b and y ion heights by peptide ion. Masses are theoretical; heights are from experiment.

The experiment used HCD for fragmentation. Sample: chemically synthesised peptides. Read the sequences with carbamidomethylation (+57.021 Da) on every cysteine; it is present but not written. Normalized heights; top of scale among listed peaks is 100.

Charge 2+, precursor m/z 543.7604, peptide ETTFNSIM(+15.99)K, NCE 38
147.113	28	y1
231.098	7	b2
294.148	100	y2
407.232	19	y3
494.264	34	y4
608.307	53	y5
755.376	26	y6
856.423	13	y7

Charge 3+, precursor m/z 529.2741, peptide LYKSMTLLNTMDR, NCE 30
175.119	16	y1
261.621	1	y4²⁺
277.155	4	b2
290.146	6	y2
318.642	1	y5²⁺
362.689	1	b6²⁺
419.231	3	b7²⁺
421.186	18	y3
492.282	1	b4
522.234	36	y4
623.322	3	b5
636.277	100	y5
655.334	7	y11²⁺
706.352	14	b12²⁺
724.370	25	b6
736.865	5	y12²⁺
749.361	31	y6
837.454	39	b7
862.445	5	y7
950.538	6	b8
963.493	1	y8
1181.565	3	y10

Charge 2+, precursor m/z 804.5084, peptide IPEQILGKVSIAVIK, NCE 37
147.113	57	y1
211.144	34	b2
260.197	67	y2
340.187	25	b3
359.265	6	y3
430.302	24	y4
468.245	100	b4
581.329	53	b5
630.419	28	y6
694.413	20	b6
729.487	16	y7
747.966	31	y14²⁺
751.435	16	b7
857.582	7	y8
879.530	16	b8
914.603	59	y9
978.598	8	b9
1027.687	53	y10
1065.630	8	b10
1140.771	25	y11

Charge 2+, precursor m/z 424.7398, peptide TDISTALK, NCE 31
147.113	24	y1
217.082	70	b2
260.197	34	y2
330.166	2	b3
331.234	22	y3
374.216	4	y7²⁺
417.198	1	b4
432.282	27	y4
519.314	100	y5
632.398	91	y6
747.425	43	y7

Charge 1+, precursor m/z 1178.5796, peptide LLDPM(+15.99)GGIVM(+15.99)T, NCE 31
227.175	2	b2
267.101	27	y2
342.202	11	b3
366.169	21	y3
439.255	4	b4
536.275	3	y5
586.291	14	b5
593.296	11	y6
643.312	15	b6
700.333	94	b7
740.332	5	y7
813.417	89	b8
837.384	100	y8
912.486	43	b9
952.411	8	y9
1059.521	9	b10

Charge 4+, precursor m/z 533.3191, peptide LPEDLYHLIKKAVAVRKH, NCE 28
156.077	17	y1
211.144	6	b2
270.174	1	y4²⁺
284.172	1	y2
305.693	1	y5²⁺
340.187	2	b3
355.227	1	y6²⁺
383.924	1	y10³⁺
390.746	1	y7²⁺
421.619	3	y11³⁺
434.714	6	b7²⁺
440.273	1	y3
450.931	1	b11³⁺
454.793	4	y8²⁺
455.214	3	b4
467.305	3	y12³⁺
491.256	3	b8²⁺
507.633	1	b13³⁺
518.841	5	y9²⁺
521.660	3	y13³⁺
531.312	1	b14³⁺
539.341	3	y4
547.798	1	b9²⁺
559.354	5	y14³⁺
568.298	1	b5
575.383	7	y10²⁺
597.697	10	y15³⁺
610.378	6	y5
616.368	1	b16³⁺
631.925	7	y11²⁺
640.711	34	y16³⁺
659.067	7	b17³⁺
673.062	100	y17³⁺
675.893	1	b11²⁺
700.454	4	y12²⁺
709.447	4	y6
731.361	1	b6
780.484	4	y7
781.986	2	y13²⁺
838.528	1	y14²⁺
868.420	2	b7
896.041	4	y15²⁺
908.579	1	y8
960.562	1	y16²⁺
981.504	1	b8

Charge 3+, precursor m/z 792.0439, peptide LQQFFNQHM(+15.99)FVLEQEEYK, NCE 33
147.113	36	y1
242.150	100	b2
310.176	59	y2
370.208	19	b3
439.219	16	y3
568.261	26	y4
696.320	28	y5
734.842	10	y11²⁺
775.385	8	b12²⁺
825.362	40	y6
855.893	8	y13²⁺
929.427	23	y14²⁺
938.447	73	y7
1002.962	24	y15²⁺
1037.515	26	y8
1043.506	28	b8
1184.583	26	y9
1331.619	10	y10

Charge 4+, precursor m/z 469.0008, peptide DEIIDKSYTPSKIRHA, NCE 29
245.077	52	b2
248.653	3	y4²⁺
358.161	8	b3
383.215	4	y3
401.203	3	b7²⁺
404.743	39	y7²⁺
429.910	17	y11³⁺
455.267	22	y8²⁺
468.253	45	y12³⁺
496.299	15	y4
505.947	87	y13³⁺
536.799	9	y9²⁺
543.642	100	y14³⁺
580.315	34	y10²⁺
586.656	7	y15³⁺
624.394	5	y5
644.362	24	y11²⁺
701.875	62	y12²⁺
711.426	9	y6
758.418	11	y13²⁺
808.479	10	y7

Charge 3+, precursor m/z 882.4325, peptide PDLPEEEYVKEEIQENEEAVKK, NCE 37
147.113	7	y1
213.087	100	b2
275.208	15	y2
326.171	17	b3
374.276	4	y3
423.224	1	b4
445.313	6	y4
552.266	2	b5
574.356	4	y5
681.309	2	b6
703.398	2	y6
723.360	1	y12²⁺
787.407	1	y13²⁺
810.352	3	b7
817.441	5	y7
946.484	5	y8
973.415	2	b8
1072.483	1	b9
1074.543	4	y9
1160.563	3	y19²⁺
1187.627	4	y10
1316.669	3	y11
1445.712	5	y12
1573.807	5	y13
1672.875	1	y14

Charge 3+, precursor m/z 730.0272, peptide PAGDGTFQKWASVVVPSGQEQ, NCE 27
147.076	65	y1
169.097	6	b2
226.119	4	b3
276.119	19	y2
341.146	14	b4
461.199	3	y4
499.215	54	b6
544.762	3	b10²⁺
580.280	8	b11²⁺
623.796	12	b12²⁺
645.284	100	y6
646.283	31	b7
673.330	28	b13²⁺
722.865	56	b14²⁺
744.352	18	y7
772.399	36	b15²⁺
774.342	15	b8
843.421	9	y8
864.441	3	b17²⁺
902.437	12	b9
942.489	5	y9
956.981	7	b19²⁺
1021.503	10	b20²⁺
1088.516	5	b10
1159.553	10	b11
1246.585	4	b12
1345.654	6	b13
1444.722	8	b14
1543.790	28	b15

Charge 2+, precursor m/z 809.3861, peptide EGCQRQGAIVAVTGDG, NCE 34
191.066	55	y2
248.088	24	y3
349.135	69	y4
444.193	100	b8²⁺
448.204	15	y5
500.735	93	b9²⁺
550.269	39	b10²⁺
585.788	15	b11²⁺
631.262	21	b5
887.379	98	b8
1000.463	78	b9
1099.531	63	b10
1170.568	78	b11
1269.637	42	b12

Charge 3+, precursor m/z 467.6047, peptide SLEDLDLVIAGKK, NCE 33
147.113	12	y1
201.123	84	b2
258.679	8	y5²⁺
275.208	11	y2
308.213	3	y6²⁺
330.166	7	b3
332.229	40	y3
364.755	5	y7²⁺
403.266	90	y4
422.269	7	y8²⁺
445.193	8	b4
478.811	11	y9²⁺
516.350	100	y5
536.324	9	y10²⁺
558.277	7	b5
600.845	12	y11²⁺
615.419	49	y6
657.387	1	y12²⁺
673.304	11	b6
728.503	25	y7
786.388	3	b7
843.530	34	y8
885.456	1	b8
956.614	10	y9
1071.641	5	y10
1200.683	1	y11

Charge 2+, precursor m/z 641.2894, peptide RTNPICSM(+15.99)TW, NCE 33
205.097	58	y1
258.156	6	b2
291.672	23	b5²⁺
306.145	73	y2
371.687	6	b6²⁺
372.199	71	b3
415.203	3	b7²⁺
453.180	5	y3
469.252	8	b4
539.244	3	b9²⁺
540.212	3	y4
582.336	100	b5
700.243	4	y5
742.366	77	b6
829.398	49	b7
910.380	4	y7
976.434	47	b8
1077.482	32	b9